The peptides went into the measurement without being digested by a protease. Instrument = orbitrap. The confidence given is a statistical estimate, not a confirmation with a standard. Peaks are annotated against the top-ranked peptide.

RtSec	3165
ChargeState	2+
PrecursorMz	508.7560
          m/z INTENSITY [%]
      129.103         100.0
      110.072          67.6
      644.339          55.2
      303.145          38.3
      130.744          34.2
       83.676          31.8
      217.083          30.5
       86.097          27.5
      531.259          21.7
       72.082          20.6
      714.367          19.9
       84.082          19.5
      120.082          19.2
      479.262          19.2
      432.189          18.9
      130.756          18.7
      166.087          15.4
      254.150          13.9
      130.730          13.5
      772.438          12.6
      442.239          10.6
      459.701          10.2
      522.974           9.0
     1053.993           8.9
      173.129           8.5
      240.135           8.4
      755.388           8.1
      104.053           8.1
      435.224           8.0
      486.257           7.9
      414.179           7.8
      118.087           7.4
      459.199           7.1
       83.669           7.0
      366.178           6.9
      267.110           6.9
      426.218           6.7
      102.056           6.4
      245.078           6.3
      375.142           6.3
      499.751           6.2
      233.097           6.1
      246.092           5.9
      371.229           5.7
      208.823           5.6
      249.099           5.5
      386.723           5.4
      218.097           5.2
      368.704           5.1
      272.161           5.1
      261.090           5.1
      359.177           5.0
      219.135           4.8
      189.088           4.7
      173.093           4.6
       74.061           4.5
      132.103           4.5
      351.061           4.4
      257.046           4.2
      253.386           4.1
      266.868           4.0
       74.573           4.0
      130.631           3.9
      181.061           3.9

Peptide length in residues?
Residue count: 8.

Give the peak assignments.
72.082	Imm-V
84.082	Imm-K-NH3
86.097	Imm-L/I
102.056	Imm-E
110.072	Imm-H
120.082	Imm-F
166.087	y1
217.083	a2
245.078	b2
249.099	internal EH-H2O
267.110	internal EH
303.145	y2
366.178	internal VEH
371.229	internal EKL
386.723	y6(2+)
414.179	y3-H2O
426.218	b7(2+)
432.189	y3
442.239	y7-H2O(2+)
479.262	internal LVEH
486.257	b4
499.751	p-H2O(2+)
531.259	y4
644.339	y5
714.367	b6
772.438	y6

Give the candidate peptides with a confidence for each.
DEKLVEHF, confident, 99%

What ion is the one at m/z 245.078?
The ion b2 gives the peak at m/z 245.078; it corresponds to the first 2 residues (DE), charge 1+.

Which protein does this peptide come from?
Heat shock protein 105 kDa (HSPH1, Q92598), residues 237 to 244.

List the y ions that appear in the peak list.
y1, y2, y3, y4, y5 and y6.